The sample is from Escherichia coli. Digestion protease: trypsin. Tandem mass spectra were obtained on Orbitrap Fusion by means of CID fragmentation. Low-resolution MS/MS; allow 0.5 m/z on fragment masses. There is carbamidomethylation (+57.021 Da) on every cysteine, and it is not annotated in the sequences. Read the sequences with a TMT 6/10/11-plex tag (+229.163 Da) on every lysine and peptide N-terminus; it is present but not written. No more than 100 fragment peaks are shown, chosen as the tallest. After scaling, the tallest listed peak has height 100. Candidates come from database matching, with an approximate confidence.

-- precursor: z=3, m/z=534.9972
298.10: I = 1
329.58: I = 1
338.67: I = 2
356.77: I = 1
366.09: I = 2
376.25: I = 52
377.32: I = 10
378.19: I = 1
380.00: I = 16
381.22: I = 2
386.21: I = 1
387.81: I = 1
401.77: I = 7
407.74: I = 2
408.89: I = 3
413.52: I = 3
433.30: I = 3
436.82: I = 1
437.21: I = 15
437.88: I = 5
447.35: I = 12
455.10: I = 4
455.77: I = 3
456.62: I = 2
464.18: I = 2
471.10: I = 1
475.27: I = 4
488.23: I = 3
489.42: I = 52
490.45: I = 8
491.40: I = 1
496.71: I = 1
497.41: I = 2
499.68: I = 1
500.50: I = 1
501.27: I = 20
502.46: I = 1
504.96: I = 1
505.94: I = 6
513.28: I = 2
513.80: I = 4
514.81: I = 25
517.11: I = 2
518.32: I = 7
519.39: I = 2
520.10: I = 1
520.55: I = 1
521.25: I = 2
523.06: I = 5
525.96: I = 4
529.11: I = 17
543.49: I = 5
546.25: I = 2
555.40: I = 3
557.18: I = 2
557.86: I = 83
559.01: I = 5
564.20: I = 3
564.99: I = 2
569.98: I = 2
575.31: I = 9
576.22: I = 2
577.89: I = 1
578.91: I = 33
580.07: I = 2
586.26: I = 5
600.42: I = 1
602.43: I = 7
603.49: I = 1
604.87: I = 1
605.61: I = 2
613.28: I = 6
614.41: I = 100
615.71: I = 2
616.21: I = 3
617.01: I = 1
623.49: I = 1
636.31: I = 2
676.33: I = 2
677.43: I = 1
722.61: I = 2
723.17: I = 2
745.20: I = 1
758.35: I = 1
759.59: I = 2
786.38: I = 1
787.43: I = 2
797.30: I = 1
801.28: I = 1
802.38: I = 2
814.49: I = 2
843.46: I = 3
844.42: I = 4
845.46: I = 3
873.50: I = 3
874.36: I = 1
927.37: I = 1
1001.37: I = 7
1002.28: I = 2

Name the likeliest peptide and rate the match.
  IAAEMGAQIIK: 99%

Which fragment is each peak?
y1 +K 376.25, y2 +I 489.42, y3 +I 602.43, b6 802.38, b7 +A 873.50, b7++ 437.21, b8++ +Q 501.27, b9++ +I 557.86, b4 or b10++ 614.41, prec-H2O+++ 529.11, y1 isotope 377.32, y2 isotope 490.45, y3 isotope 603.49, b7 isotope 874.36

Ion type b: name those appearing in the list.
b6, b7, b8 and b9.

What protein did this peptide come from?
3-hydroxy-5-phosphonooxypentane-2,4-dione thiolase (lsrF, P76143), residues 193 to 203.

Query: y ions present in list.
y1, y2 and y3.